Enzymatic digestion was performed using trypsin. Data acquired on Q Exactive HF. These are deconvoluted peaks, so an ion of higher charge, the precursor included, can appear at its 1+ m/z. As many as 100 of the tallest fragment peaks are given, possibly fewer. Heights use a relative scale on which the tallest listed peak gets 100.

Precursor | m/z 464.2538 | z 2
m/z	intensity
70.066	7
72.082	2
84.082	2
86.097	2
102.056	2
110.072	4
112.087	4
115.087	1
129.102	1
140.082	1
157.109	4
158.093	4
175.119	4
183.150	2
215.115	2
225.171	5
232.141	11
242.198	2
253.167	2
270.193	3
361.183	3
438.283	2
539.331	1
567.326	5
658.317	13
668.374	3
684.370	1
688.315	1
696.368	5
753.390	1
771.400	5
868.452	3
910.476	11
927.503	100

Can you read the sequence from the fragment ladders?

Precursor neutral mass is 926.493 Da (m/z 464.2538, charge state 2+).

From a start of water plus a proton (19.018), the y ions read from the C-terminal end:
y1 175.119: +156.101 = R
y2 232.141: +57.022 = G
y3 361.183: +129.042 = E
y(n) 658.317: +297.134 = a stretch that the mass alone does not identify
y(n) 771.400: +113.083 = L/I
Between the last y ion and the whole peptide (MH+): 156.10 = R

We read the b series from the N-terminus, starting from a proton (1.007):
b2 270.193: +269.186 = a gap that fits L/I + R (order open)
b4 438.283: +168.090 = a gap that fits A + P (order open)
b5 567.326: +129.043 = E
b6 696.368: +129.042 = E
b7 753.390: +57.022 = G
Gap between the last b ion and the whole peptide (MH+, less water): 156.10 = R

So far the sequence reads RL[gap 168.090]EEGR, with masses in place of the unread parts. Each L may be isoleucine.

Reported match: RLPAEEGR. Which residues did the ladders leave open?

The gap of 168.090 is PA, calculated 168.090.
Peptide mass: 926.493 Da (calculated).

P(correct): 99%
Labelled peaks:
70.07	imm. P
86.10	imm. L/I
102.06	imm. E
112.09	imm. R-NH3
157.11	y1-H2O+
158.09	y1-NH3+
175.12	y1+
215.12	y2-NH3+
232.14	y2+
242.20	a2+
253.17	b2-NH3+
270.19	b2+
361.18	y3+
438.28	b4+
539.33	a5+
567.33	b5+
658.32	y6+
668.37	a6+
696.37	b6+
753.39	b7+
771.40	y7+
927.50	precursor+